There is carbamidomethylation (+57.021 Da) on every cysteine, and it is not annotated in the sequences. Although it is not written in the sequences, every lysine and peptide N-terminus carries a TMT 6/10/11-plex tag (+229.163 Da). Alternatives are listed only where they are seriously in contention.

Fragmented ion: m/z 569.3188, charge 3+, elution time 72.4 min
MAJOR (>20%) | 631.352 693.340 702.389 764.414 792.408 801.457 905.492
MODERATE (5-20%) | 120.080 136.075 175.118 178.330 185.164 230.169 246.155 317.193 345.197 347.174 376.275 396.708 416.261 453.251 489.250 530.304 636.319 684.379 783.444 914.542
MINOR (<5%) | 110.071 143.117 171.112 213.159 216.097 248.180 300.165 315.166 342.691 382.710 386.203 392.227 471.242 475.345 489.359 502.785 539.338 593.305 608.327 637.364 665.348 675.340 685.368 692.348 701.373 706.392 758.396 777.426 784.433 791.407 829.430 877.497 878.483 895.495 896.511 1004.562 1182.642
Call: N(+0.98)GSFGVLVATNVAAR
Certainty: 99%
Lower-ranked matches: none close
Theoretical neutral mass: 1704.9362 Da | Matched intensity: 86% | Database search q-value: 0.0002
Explained peaks: {"immonium F": 120.080, "int(VA-CO)": 143.117, "int(VA)": 171.112, "y1": 175.118, "int(VL-CO)": 185.164, "int(VL)": 213.159, "int(TN)": 216.097, "intact tag": 230.169, "y2": 246.155, "y3-NH3": 300.165, "int(TNV)": 315.166, "y3": 317.193, "y7-H2O++": 342.691, "b1": 345.197, "int(VATN)": 386.203, "y8-H2O++": 392.227, "y4": 416.261, "b3-H2O": 471.242, "b3": 489.250, "y5": 530.304, "a4": 608.327, "y6": 631.352, "b4": 636.319, "a5": 665.348, "y7-H2O": 684.379, "y7-NH3": 685.368, "b5": 693.340, "y7": 702.389, "a6": 764.414, "y8-H2O": 783.444, "y8-NH3": 784.433, "b6": 792.408, "y8": 801.457, "a7": 877.497, "b7": 905.492, "y9": 914.542, "b8": 1004.562}

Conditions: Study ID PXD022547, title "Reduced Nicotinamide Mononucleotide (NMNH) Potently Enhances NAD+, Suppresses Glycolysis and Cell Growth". Organism(s): Homo sapiens. Recorded for this sample: material: cultured cells. The digest was prepared with trypsin. MS instrument: Orbitrap Fusion Lumos | fragmentation: HCD.